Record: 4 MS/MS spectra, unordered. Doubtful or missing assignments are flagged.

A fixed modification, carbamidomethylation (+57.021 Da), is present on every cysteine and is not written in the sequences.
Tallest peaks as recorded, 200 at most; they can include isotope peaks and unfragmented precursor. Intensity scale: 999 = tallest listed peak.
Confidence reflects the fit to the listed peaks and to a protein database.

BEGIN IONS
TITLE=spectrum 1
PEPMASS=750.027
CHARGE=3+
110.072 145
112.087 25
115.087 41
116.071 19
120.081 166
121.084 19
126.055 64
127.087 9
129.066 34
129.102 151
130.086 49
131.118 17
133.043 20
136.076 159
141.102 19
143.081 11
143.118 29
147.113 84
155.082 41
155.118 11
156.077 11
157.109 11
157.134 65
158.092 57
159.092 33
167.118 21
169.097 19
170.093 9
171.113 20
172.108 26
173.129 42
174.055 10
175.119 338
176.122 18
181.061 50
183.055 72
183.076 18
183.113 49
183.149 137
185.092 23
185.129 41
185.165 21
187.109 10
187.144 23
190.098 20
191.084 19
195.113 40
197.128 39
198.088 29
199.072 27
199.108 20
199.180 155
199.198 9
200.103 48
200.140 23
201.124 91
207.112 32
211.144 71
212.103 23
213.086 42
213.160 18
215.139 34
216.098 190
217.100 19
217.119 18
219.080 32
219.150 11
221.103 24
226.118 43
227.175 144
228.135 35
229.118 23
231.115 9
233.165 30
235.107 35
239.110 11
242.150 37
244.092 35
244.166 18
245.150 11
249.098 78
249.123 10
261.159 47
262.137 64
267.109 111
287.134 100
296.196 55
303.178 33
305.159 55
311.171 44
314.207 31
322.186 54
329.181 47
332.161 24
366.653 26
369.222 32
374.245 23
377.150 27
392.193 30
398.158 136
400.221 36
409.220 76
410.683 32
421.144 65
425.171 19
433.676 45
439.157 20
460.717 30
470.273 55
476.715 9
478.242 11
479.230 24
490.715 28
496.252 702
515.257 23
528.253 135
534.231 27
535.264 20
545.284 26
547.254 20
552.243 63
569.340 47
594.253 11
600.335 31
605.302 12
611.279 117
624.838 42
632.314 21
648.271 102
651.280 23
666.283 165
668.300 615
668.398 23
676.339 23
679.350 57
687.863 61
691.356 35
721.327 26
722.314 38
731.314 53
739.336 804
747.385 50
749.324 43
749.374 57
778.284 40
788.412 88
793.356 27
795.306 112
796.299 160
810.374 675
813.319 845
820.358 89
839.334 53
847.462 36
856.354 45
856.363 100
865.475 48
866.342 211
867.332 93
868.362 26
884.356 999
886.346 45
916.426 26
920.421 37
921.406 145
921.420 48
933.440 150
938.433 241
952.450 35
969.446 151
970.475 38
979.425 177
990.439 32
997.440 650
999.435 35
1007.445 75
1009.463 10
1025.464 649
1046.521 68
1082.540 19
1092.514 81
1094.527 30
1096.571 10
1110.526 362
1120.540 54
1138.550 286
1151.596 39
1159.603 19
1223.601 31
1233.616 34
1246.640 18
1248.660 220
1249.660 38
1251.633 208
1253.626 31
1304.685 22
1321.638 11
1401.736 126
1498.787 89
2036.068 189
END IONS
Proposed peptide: EHGDLNM[Oxidation]AILLSQAAGDSSFR
Conf.: more likely than not, 75%
Fragment ions:
110.07,H immonium
112.09,R-17 immonium
115.09,int. AA-28
120.08,F immonium
121.08,F immonium isotope
129.07,int. AG
143.08,int. AA
157.11,y1-18
157.13,int. AI-28
158.09,y1-17
172.11,int. QA-28
173.13,int. LS-28
175.12,y1
176.12,y1 isotope
183.11,int. LS-18
185.13,int. AI
191.08,int. M[Oxidation]A-28
198.09,int. SQ-18
199.18,int. IL-28
200.10,int. QA
200.14,int. LN-28
201.12,int. LS
207.11,int. SF-28
216.10,int. SQ
217.10,int. SQ isotope
219.08,int. M[Oxidation]A
227.18,int. IL
228.14,int. LN
229.12,int. DL
235.11,int. SF
244.09,int. AGD
249.10,b2-18
267.11,b2
287.13,int. SQA
296.20,int. LLS-18
305.16,y2-17
311.17,int. LSQ-18
314.21,int. LLS
322.19,y2
329.18,int. LSQ
392.19,y3-17
398.16,b7-18^2+
400.22,int. LSQA
409.22,y3
421.14,b4-18
433.68,b8-18^2+
439.16,b4
460.72,y9-18^2+
478.24,y4-18
479.23,y4-17
490.72,b9-17^2+
496.25,y4
534.23,b5-18
547.25,b10-17^2+
552.24,b5
594.25,y5-17
611.28,y5
648.27,b6-18
651.28,y6-17
666.28,b6
668.30,y6
721.33,y7-18
722.31,y7-17
739.34,y7
749.32,b7-64
793.36,y8-17
795.31,b7-18
796.30,b7-17
810.37,y8
813.32,b7
820.36,b8-64
856.36,a8
866.34,b8-18
867.33,b8-17
884.36,b8
921.41,y9-17
933.44,b9-64
938.43,y9
969.45,a9
979.43,b9-18
997.44,b9
1025.46,y10
1046.52,b10-64
1092.51,b10-18
1110.53,b10
1120.54,y11-18
1138.55,y11
1223.60,b11
1233.62,y12-18
1246.64,b12-64
1251.63,y12

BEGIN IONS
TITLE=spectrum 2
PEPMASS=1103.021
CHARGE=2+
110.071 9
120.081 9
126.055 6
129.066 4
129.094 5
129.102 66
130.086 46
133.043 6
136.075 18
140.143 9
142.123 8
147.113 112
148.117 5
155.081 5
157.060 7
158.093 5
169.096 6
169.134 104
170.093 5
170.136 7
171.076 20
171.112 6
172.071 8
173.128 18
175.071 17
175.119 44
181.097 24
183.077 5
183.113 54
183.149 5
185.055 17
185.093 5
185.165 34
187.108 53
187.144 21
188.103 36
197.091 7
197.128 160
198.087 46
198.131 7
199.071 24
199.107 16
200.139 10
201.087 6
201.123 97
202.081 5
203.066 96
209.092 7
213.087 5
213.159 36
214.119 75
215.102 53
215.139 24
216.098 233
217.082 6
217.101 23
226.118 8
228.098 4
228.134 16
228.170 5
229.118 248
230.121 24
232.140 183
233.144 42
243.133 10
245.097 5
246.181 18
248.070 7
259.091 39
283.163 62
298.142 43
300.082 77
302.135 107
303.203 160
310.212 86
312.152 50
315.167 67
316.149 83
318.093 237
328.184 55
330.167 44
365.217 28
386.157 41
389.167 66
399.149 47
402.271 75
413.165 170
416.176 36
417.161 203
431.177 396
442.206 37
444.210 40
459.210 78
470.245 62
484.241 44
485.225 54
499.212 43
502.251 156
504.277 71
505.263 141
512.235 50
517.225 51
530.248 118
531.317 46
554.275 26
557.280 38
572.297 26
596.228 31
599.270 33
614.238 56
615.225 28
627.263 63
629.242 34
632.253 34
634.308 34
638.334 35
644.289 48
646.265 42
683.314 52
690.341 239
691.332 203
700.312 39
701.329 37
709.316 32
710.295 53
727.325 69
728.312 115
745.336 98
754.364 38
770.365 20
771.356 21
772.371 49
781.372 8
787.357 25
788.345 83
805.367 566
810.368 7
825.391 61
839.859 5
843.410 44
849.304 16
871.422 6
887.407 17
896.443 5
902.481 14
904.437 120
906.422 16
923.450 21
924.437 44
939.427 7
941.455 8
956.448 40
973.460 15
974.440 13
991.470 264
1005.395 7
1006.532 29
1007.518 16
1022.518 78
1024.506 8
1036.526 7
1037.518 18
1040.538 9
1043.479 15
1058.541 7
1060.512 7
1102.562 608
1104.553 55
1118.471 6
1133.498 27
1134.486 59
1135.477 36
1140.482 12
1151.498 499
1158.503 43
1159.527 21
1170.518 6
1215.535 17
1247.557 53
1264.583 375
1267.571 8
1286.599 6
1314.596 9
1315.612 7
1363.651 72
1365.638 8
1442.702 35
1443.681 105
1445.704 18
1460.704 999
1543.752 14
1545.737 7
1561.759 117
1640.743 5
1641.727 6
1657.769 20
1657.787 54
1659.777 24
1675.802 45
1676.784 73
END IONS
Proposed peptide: LDSDVNTPVICSVNGESN[Deamidated]GVK
Conf.: highly likely, 95%
Fragment ions:
129.10,y1-18
130.09,y1-17
133.04,C(cam) immonium
147.11,y1
148.12,y1 isotope
169.10,int. SV-18
169.13,int. PV-28
170.14,int. PV-28 isotope
171.11,int. TP-28
172.07,int. NG
175.07,int. DS-28
181.10,int. TP-18
185.06,int. DS-18
185.17,int. VI-28
187.11,int. SV
188.10,int. NT-28
197.13,int. PV
198.09,int. NT-18
198.13,int. PV isotope
199.07,int. ES-18
199.11,int. TP
201.12,a2
203.07,int. DS
213.16,int. VI
214.12,int. VN
215.10,int. DV
216.10,int. NT
217.08,int. ES
217.10,int. NT isotope
228.17,y2-18
229.12,b2
230.12,b2 isotope
246.18,y2
248.07,int. CS
298.14,b3-18
300.08,int. DSD-18
302.14,int. SDV
303.20,y3
310.21,int. PVI
315.17,int. VNT
316.15,b3
318.09,int. DSD
413.17,b4-18
416.18,int. SDVN
417.16,int. DSDV
431.18,b4
470.25,int. PVIC
502.25,a5
505.26,y5
512.24,b5-18
530.25,b5
627.26,b6-17
634.31,y6
644.29,b6
691.33,y7
727.33,b7-18
728.31,b7-17
745.34,b7
772.37,y15-18^2+
787.36,y8-18
788.35,y8-17
805.37,y8
887.41,y9-17
904.44,y9
923.45,b9-18
924.44,b9-17
941.46,b9
973.46,y10-18
974.44,y10-17
991.47,y10
1036.53,b10-18
1037.52,b10-17
1133.50,y11-18
1151.50,y11
1247.56,y12-17
1264.58,y12
1363.65,y13
1442.70,y14-18
1443.68,y14-17
1460.70,y14
1543.75,y15-18
1561.76,y15
1657.79,y16-18
1675.80,y16

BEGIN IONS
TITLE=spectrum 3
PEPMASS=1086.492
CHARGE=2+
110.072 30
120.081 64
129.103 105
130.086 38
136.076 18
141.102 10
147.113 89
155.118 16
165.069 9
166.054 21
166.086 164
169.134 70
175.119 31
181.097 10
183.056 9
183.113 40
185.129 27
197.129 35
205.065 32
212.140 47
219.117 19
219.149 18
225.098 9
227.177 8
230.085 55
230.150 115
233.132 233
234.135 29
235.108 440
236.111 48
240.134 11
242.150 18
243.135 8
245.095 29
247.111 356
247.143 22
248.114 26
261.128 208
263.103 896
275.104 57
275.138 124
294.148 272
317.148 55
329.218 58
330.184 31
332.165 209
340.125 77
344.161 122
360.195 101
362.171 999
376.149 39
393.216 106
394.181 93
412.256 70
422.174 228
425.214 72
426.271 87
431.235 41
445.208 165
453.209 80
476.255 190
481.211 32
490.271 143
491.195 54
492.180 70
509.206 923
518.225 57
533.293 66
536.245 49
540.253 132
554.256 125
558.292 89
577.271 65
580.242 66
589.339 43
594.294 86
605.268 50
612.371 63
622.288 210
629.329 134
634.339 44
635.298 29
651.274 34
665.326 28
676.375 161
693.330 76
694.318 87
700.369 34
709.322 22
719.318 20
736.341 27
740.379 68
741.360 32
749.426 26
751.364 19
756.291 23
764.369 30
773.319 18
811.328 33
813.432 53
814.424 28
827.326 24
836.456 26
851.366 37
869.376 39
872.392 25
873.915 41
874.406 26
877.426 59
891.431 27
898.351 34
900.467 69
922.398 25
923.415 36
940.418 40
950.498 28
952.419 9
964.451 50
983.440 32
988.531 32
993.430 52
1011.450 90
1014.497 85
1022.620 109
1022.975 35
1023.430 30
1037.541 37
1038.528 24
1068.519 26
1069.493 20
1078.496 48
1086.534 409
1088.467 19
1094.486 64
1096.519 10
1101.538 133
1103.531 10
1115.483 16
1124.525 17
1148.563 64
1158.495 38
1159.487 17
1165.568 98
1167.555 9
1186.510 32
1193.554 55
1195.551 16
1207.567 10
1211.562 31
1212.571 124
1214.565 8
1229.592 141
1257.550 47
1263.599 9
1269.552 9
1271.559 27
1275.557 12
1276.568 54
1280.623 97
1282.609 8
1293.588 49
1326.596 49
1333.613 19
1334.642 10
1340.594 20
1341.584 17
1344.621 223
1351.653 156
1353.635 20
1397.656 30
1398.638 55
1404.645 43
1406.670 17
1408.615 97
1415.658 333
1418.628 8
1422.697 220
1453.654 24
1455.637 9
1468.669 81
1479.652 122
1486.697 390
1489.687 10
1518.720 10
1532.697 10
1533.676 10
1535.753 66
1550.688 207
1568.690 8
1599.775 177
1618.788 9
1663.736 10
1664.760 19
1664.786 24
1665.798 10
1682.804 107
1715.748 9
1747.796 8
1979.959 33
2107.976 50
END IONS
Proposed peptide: DFVM[Oxidation]IAADQSNSHSIM[Dioxidation]VMK
Conf.: more likely than not, 75%
Other candidates: DFVM[Oxidation]IAADQSNSHSIMVM[Dioxidation]K (less likely, 10%)
The site of the modification is ambiguous.
Fragment ions under the best match:
110.07,H immonium
120.08,F immonium
129.10,y1-18
130.09,y1-17
147.11,y1
235.11,a2
236.11,a2 isotope
245.10,b2-18
261.13,y2-17
263.10,b2
332.17,int. M[Oxidation]IA
344.16,b3-18
360.20,y3-17
362.17,b3
394.18,int. FVM[Oxidation]
425.21,int. SHSI
445.21,b4-64
481.21,a4
491.20,b4-18
509.21,b4
540.25,y4
558.29,b5-64
594.29,a5
622.29,b5
629.33,b6-64
693.33,b6
700.37,b7-64
740.38,y6
764.37,b7
877.43,y7
964.45,y8
1078.50,y9
1094.49,b10
1276.57,y11-17
1293.59,y11
1408.62,y12
1479.65,y13
1532.70,y14-18
1533.68,y14-17
1550.69,y14

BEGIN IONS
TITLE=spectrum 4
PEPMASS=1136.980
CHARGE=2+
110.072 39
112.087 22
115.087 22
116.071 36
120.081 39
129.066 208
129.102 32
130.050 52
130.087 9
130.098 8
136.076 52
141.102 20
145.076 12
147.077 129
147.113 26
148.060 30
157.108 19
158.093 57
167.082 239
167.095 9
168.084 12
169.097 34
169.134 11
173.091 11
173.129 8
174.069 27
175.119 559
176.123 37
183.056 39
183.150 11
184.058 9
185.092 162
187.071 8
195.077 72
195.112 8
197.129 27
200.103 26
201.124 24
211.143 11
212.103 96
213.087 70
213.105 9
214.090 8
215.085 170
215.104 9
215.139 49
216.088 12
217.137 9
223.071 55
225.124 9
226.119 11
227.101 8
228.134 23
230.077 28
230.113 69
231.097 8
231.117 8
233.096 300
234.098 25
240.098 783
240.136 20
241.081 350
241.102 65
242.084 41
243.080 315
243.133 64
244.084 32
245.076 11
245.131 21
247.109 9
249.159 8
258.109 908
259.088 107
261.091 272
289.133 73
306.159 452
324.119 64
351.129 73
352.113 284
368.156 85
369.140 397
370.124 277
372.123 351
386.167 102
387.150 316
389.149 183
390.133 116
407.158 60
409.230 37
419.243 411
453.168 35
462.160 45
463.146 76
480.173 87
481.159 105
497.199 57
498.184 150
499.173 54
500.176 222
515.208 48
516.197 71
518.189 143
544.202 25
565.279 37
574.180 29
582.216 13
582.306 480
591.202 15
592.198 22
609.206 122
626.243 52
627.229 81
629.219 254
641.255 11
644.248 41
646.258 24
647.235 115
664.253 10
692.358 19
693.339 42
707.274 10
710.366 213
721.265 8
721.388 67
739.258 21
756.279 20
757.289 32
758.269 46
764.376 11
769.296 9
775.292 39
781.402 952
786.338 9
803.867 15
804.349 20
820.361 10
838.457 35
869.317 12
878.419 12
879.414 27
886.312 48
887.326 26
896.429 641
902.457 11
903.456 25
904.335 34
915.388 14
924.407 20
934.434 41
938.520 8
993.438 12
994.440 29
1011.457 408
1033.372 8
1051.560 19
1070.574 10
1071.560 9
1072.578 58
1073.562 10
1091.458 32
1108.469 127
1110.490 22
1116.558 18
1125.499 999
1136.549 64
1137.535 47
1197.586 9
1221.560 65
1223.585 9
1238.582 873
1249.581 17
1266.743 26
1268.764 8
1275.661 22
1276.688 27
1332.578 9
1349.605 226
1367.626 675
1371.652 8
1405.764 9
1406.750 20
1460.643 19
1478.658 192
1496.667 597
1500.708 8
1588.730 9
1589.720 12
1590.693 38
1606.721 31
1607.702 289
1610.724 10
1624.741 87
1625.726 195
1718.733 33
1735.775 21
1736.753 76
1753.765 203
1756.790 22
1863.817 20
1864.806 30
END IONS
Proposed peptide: EMEQEQEELNDDAQYLMR picked at isotope +2
Conf.: almost certain, 99%
Fragment ions:
112.09,R-17 immonium
136.08,Y immonium
157.11,y1-18
158.09,y1-17
175.12,y1
176.12,y1 isotope
187.07,int. DA
200.10,int. AQ
215.14,int. EL-28
217.14,int. LM-28
225.12,int. EL-18
228.13,int. LN
230.08,int. ND
230.11,int. EQ-28
231.12,int. EQ-28 isotope
233.10,a2
234.10,a2 isotope
240.10,int. EQ-18
241.10,int. EQ-18 isotope
243.08,b2-18
243.13,int. EL
244.08,b2-18 isotope
245.13,int. LM
258.11,int. EQ
261.09,b2
289.13,y2-17
306.16,y2
368.16,int. QEQ-18
369.14,int. EQE-18
372.12,b3-18
386.17,int. QEQ
387.15,int. EQE
389.15,int. MEQ
390.13,b3
419.24,y3
500.18,b4-18
515.21,int. EQEQ
516.20,int. EQEE
518.19,b4
565.28,y4-17
582.31,y4
629.22,b5-18
647.24,b5
693.34,y5-17
710.37,y5
757.29,b6-18
758.27,b6-17
764.38,y6-17
775.29,b6
781.40,y6
803.87,y13-18^2+
804.35,y13-17^2+
878.42,y7-18
896.43,y7
904.34,b7
993.44,y8-18
994.44,y8-18 isotope
1011.46,y8
1033.37,b8
1108.47,y9-17
1125.50,y9
1221.56,y10-17
1238.58,y10
1349.61,y11-18
1367.63,y11
1478.66,y12-18
1496.67,y12
1606.72,y13-18
1607.70,y13-17
1624.74,y13
1736.75,y14-17
1753.77,y14
1863.82,y15-18
1864.81,y15-17

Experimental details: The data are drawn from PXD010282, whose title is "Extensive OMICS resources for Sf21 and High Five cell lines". The study covers Spodoptera frugiperda and Trichoplusia ni. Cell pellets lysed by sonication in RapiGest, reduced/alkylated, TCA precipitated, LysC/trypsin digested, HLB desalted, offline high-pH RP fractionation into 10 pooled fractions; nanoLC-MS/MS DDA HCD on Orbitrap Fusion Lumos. Digestion was done with trypsin. Where isotope peaks gave a fragment's charge, it was converted to its singly charged m/z.